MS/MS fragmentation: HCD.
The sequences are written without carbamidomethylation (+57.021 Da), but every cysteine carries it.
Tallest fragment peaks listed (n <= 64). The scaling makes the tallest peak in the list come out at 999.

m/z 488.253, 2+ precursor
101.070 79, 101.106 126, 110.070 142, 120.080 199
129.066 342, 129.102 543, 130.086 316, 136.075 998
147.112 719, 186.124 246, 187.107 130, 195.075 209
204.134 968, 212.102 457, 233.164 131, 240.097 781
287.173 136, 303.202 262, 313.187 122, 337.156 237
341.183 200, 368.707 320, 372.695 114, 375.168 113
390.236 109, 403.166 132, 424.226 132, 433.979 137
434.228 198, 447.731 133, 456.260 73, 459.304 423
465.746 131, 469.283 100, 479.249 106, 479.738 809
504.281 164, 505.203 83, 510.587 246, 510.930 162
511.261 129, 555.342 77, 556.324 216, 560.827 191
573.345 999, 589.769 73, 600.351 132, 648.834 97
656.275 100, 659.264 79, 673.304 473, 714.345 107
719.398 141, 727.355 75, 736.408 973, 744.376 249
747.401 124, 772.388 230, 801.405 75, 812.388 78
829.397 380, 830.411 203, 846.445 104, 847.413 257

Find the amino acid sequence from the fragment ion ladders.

The neutral mass of the precursor (m/z 488.253, 2+) is 974.491 Da.

Reading the y ions from the C-terminus, with water plus a proton (19.018) as the start:
y1 147.112: +128.094 = K
y2 204.134: +57.022 = G
y3 303.202: +99.068 = V
y4 459.304: +156.102 = R
y5 573.345: +114.041 = N
y6 736.408: +163.063 = Y
MH+ exceeds the last y ion by 239.09, corresponding to an unresolved gap

b ladder, read from the N-terminal end, beginning with a proton (1.007):
b 240.097: +239.090 = an unresolved gap
b 673.304: +433.207 = an unresolved gap
b 829.397: +156.093 = a gap that could be R, or G + V
Subtracting water and the last b ion from MH+: 128.09 = K

The steps fix {239.090}YNRVGK, where a mass stands for residues that they leave open.

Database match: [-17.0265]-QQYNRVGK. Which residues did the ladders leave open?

239.090 = [-17.0265]-QQ (calculated 239.091)
The whole peptide comes to 974.493 Da, against 974.491 measured.

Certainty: very strong, 99%
Labelled peaks:
mz,ion
573.345,y5
136.075,imm Y
736.408,y6
204.134,y2
479.738,p-NH3++
240.097,b2
147.112,y1
129.102,y1-H2O
673.304,b5
212.102,a2
459.304,y4
829.397,b7
368.707,y6++
130.086,y1-NH3
303.202,y3
186.124,y2-H2O
337.156,b5++
556.324,y5-NH3
287.173,y5++
424.226,y7-NH3++
187.107,y2-NH3
101.106,imm K
375.168,a3
479.249,p-H2O++
656.275,b5-NH3
101.070,imm Q